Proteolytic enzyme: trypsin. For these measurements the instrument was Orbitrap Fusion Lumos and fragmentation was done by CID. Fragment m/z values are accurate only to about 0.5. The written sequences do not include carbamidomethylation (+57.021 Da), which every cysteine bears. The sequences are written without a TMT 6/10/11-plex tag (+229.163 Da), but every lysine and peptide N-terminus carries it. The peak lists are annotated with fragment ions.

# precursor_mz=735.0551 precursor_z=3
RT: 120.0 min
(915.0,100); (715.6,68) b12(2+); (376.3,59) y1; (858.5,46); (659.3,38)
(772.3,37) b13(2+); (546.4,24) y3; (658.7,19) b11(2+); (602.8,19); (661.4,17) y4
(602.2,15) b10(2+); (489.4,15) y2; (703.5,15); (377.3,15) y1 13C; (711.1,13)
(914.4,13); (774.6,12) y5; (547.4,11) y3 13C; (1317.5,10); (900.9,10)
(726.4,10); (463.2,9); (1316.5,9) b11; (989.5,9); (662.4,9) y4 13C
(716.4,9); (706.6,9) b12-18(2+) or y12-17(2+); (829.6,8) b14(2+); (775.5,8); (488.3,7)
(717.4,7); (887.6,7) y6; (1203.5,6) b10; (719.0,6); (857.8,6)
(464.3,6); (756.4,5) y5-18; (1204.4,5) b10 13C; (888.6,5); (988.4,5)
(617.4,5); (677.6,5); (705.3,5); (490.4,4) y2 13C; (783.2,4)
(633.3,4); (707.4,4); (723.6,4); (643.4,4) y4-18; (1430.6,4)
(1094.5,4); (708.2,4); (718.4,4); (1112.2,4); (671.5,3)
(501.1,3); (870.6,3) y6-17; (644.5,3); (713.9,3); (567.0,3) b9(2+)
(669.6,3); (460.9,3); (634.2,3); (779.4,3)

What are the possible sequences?
EDDEGGGDQAIILDGIK - 0.99

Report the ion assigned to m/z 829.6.
The peak at m/z 829.6 is b14(2+): the first 14 residues (EDDEGGGDQAIILD), charge 2+.

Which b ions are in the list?
b9, b10, b11, b12, b13 and b14.

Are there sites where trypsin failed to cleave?
There are none.